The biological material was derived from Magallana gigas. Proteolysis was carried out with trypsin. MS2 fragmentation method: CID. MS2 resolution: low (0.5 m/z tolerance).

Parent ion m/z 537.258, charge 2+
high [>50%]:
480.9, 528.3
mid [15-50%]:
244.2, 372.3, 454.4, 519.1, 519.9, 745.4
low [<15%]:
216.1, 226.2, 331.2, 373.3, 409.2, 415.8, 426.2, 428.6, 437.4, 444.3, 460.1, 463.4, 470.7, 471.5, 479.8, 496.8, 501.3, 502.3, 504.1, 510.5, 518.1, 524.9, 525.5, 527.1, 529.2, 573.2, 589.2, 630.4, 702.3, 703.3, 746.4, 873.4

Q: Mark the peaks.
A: 244.2 y2+ +PK | 372.3 y3+ +K | 501.3 y4+ +E | 630.4 y5+ +E | 745.4 y6+ +D | 873.4 y7+ +Q | 437.4 y7++ | 480.9 y8++ +S | 444.3 b4+ | 573.2 b5+ +E | 702.3 b6+ +E | 226.2 y2-H2O+ | 426.2 b4-H2O+ | 528.3 precursor-H2O++ | 703.3 b6+ M+1 | 746.4 y6+ M+1

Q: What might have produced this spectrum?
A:
  (+42.01)-ASQDEEKPK (prob. 0.99)

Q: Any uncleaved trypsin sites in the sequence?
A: Missed sites: 0.

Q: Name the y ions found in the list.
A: y2, y3, y4, y5, y6, y7 and y8.

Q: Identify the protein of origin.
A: Putative adenylate kinase 7 (CGI_10017168, K1QJQ6), residues 2 to 10; the same sequence is also encoded elsewhere (other genes: 1).